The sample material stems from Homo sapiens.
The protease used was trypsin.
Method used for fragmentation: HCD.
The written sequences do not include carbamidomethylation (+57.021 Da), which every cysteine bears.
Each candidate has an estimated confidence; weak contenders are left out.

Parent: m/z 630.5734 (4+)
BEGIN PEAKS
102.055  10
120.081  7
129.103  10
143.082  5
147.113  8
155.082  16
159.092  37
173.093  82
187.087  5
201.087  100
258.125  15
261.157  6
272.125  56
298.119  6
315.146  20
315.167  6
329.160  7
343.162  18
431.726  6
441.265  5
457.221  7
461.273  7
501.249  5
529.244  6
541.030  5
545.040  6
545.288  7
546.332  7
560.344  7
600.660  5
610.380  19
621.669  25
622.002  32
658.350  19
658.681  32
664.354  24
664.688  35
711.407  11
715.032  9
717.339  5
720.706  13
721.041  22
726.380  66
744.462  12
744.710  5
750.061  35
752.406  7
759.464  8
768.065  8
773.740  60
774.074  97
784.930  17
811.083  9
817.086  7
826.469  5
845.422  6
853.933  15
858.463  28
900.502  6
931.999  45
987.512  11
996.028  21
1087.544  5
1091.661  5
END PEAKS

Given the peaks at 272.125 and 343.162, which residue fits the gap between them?
A difference of 71.037 is observed; it matches alanine (A), residue mass 71.037.

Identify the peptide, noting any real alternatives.
1. AEAAWQFFM(+15.99)SDKPLHLAVSLNK [99%]

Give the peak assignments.
immonium E at 102.055 | immonium F at 120.081 | y1-H2O at 129.103 | int. AA at 143.082 | y1 at 147.113 | immonium W at 159.092 | a2 at 173.093 | b2 at 201.087 | int. AW at 258.125 | y2 at 261.157 | b3 at 272.125 | int. WQ at 315.146 | a4 at 315.167 | int. AAW at 329.160 | b4 at 343.162 | y8 2+ at 441.265 | int. AAWQ at 457.221 | y4 at 461.273 | a5 at 501.249 | b5 at 529.244 | y10 2+ at 546.332 | y5 at 560.344 | y11 2+ at 610.380 | y16 3+ at 621.669 | y16 3+ isotope at 622.002 | y17 3+ at 664.354 | y17 3+ isotope at 664.688 | y13 2+ at 711.407 | y18 3+ at 726.380 | y7 at 744.462 | y19 3+ at 750.061 | y20 3+ at 773.740 | y20 3+ isotope at 774.074 | y14 2+ at 784.930 | y15-CH4SO 2+ at 826.469 | y15 2+ at 858.463 | y16 2+ at 931.999 | y17-NH3 2+ at 987.512 | y17 2+ at 996.028 | y10 at 1091.661

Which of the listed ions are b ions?
b2, b3, b4 and b5.